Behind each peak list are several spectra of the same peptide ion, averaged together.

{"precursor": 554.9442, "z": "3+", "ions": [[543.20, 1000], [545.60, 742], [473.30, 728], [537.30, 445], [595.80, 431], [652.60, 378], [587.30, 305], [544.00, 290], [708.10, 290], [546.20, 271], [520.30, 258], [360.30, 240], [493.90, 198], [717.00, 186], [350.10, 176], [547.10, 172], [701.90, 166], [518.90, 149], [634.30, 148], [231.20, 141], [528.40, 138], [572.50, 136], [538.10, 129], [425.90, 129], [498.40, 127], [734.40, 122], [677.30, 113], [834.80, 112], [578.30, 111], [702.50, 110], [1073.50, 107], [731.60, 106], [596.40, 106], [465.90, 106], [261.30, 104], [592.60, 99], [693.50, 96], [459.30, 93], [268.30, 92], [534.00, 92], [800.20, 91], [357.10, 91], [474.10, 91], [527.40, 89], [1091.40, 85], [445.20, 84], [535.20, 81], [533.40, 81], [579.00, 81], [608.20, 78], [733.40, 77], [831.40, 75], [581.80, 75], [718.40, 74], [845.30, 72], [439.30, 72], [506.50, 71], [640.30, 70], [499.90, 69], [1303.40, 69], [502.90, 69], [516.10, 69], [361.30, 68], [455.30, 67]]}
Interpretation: TEVESSTENNVIVNK (confidence 99%)
Chemical formula: C68H115N19O29 | Monoisotopic mass: 1661.8108 Da | Matched intensity: 40% | Backbone bonds with an ion: 8 of 14
Peaks accounted for: 231.20 -> b2+, 261.30 -> y2+, 360.30 -> y3+, 361.30 -> y3+ iso1, 455.30 -> y4-H2O+, 459.30 -> b4+, 473.30 -> y4+, 474.10 -> y4+ iso1, 516.10 -> y9++, 537.30 -> b10-H2O++, 546.20 -> b5+ or b10++, 572.50 -> y5+, 595.80 -> b11++, 652.60 -> b12++, 701.90 -> b13++, 708.10 -> y13-H2O++, 717.00 -> y13++, 734.40 -> b7+, 845.30 -> b8-H2O+, 1073.50 -> b10-H2O+, 1091.40 -> b10+

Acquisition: Derived from Schizosaccharomyces pombe. The peptide ions were fragmented by CID. Fragment m/z values are accurate only to about 0.5.